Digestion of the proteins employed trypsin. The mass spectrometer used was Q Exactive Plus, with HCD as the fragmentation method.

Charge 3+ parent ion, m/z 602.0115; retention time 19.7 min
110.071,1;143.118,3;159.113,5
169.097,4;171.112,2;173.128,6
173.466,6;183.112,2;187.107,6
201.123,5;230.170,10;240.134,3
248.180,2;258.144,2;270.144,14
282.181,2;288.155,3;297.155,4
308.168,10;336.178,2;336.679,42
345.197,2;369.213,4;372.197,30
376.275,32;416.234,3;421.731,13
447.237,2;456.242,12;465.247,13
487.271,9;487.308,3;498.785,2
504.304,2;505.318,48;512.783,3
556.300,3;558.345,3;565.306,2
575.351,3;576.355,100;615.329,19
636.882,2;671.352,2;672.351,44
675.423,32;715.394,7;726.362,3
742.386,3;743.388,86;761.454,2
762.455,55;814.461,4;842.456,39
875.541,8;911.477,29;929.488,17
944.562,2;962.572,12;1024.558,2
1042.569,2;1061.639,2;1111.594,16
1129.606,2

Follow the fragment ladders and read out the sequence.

The uncharged mass of the precursor at m/z 602.0115 (3+) is 1803.013 Da.

y ions read from the C-terminal end; the starting point is water plus a proton (19.018):
y1 376.275: +357.257 = K(+229.16)
y2 505.318: +129.043 = E
y3 576.355: +71.037 = A
y4 675.423: +99.068 = V
y5 762.455: +87.032 = S
y6 875.541: +113.086 = L/I
y7 962.572: +87.031 = S
y8 1061.639: +99.067 = V
Step from the final y ion to the whole peptide (MH+): 742.38 = unidentified residues

Starting from a proton (1.007), the b series reads from the N-terminus:
b1 345.197: +344.190 = D with the terminal +229.16
b2 416.234: +71.037 = A
b3 487.271: +71.037 = A
b4 615.329: +128.058 = Q
b5 672.351: +57.022 = G
b6 743.388: +71.037 = A
b7 842.456: +99.068 = V
b8 929.488: +87.032 = S
b9 1042.569: +113.081 = L/I
b10 1129.606: +87.037 = S

The spectrum is assigned to [TMT6plex]-DAAQGAVSLSVAEK[TMT6plex], calculated mass 1803.014 Da. These steps cannot tell L from I.

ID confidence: firm
What each peak is:
143.118 int AV-CO
159.113 int VS-CO
169.097 int VS-H2O
171.112 int AV
173.128 int SL-CO
183.112 int SL-H2O
187.107 int VS
201.123 int SL
230.170 whole tag
240.134 int AVS-H2O
258.144 int AVS
270.144 int SLS-H2O
288.155 int SLS
345.197 b1
376.275 y1
416.234 b2
487.271 b3
487.308 y2-H2O
505.318 y2
558.345 y3-H2O
576.355 y3
615.329 b4
672.351 b5
675.423 y4
715.394 a6
726.362 b6-NH3
743.388 b6
762.455 y5
814.461 a7
842.456 b7
875.541 y6
911.477 b8-H2O
929.488 b8
944.562 y7-H2O
962.572 y7
1024.558 b9-H2O
1042.569 b9
1061.639 y8
1111.594 b10-H2O
1129.606 b10